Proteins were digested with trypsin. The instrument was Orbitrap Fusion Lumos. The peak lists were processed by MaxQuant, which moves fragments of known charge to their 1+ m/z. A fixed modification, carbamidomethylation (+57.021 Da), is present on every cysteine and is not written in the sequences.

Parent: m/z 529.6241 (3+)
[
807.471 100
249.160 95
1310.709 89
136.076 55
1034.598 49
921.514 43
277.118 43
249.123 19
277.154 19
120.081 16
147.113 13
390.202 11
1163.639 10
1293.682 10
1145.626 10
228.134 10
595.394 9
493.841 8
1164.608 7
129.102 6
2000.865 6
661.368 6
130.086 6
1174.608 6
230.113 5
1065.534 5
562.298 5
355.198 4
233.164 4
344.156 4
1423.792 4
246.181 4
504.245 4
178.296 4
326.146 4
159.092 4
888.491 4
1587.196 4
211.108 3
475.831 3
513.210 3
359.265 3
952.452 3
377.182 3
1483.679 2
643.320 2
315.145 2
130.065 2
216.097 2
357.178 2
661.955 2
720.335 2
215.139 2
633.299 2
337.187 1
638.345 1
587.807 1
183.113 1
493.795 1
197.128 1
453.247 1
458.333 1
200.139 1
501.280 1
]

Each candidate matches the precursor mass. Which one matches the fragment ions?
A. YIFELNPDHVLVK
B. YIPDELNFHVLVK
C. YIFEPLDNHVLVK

Candidate A. How many b and y ions match? 12 for A, 8 for B and 10 for C.

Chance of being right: 99%
Assignments:
Imm-F: 120.081
y1-18: 129.102
y1-17: 130.086
Imm-Y: 136.076
y1: 147.113
LN-28 internal: 200.139
LN internal: 228.134
y2: 246.181
FE-28 internal: 249.123
a2: 249.160
FE internal: 277.118
b2: 277.154
ELN internal: 357.178
y3: 359.265
IFE internal: 390.202
y4: 458.333
FELN internal: 504.245
PDHVL internal: 562.298
y5: 595.394
PDHVLV internal: 661.368
y7: 807.471
y8: 921.514
y9: 1034.598
y10-18: 1145.626
y10: 1163.639
y11-17: 1293.682
y11: 1310.709
y12: 1423.792